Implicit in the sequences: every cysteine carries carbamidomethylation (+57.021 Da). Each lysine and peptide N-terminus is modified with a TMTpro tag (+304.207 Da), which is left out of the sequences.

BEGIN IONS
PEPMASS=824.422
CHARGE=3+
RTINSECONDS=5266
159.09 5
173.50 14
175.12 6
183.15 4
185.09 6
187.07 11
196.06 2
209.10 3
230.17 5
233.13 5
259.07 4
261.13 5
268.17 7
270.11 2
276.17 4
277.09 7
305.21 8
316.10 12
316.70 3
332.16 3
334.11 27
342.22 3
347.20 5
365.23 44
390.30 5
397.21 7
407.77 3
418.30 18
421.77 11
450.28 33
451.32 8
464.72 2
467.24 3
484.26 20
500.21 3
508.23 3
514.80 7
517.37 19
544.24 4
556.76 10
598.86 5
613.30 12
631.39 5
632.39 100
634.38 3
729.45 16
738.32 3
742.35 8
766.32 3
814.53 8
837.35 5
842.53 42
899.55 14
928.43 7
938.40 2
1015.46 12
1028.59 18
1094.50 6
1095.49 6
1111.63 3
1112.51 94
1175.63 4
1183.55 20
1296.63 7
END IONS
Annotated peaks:
175.12  y1
276.17  y2
347.20  y3
484.26  y4
613.30  y5
742.35  y6
928.43  y7
464.72  y7(2+)
1015.46  y8
508.23  y8(2+)
1112.51  y9
556.76  y9(2+)
1183.55  y10
1296.63  y11
418.30  b1
517.37  b2
632.39  b3
729.45  b4
842.53  b5
899.55  b6
1028.59  b7
1175.63  b8
467.24  y4-NH3
1094.50  y9-H2O
1095.49  y9-NH3
1111.63  b8-CH4SO
390.30  a1
814.53  a5
185.09  int PS
187.07  int GE
209.10  int HA
233.13  int M[+15.9949]L-CO
259.07  int EM[+15.9949]-H2O
261.13  int M[+15.9949]L
268.17  int PLG
277.09  int EM[+15.9949]
316.10  int GEM[+15.9949]-H2O
332.16  int M[+15.9949]LA
334.11  int GEM[+15.9949]
397.21  int PLGE
500.21  int PSWE
544.24  int PLGEM[+15.9949]
766.32  int PSWEEH
159.09  imm(W)
305.21  tag ion
Suggested sequence: LVDPLGEM[+15.9949]LAPSWEEHATR, probability 99%
Theoretical neutral mass: 2470.2487 Da
Source protein: Phosphoacetylglucosamine mutase (Pgm3, A6I1U8)
Protein positions: 75-93
Order not fixed by the main ion series: none

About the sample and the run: This one is from Rattus norvegicus. Sample conditions: material: whole brain. Peptides were generated by digestion with trypsin. These are HCD spectra acquired on Orbitrap Fusion.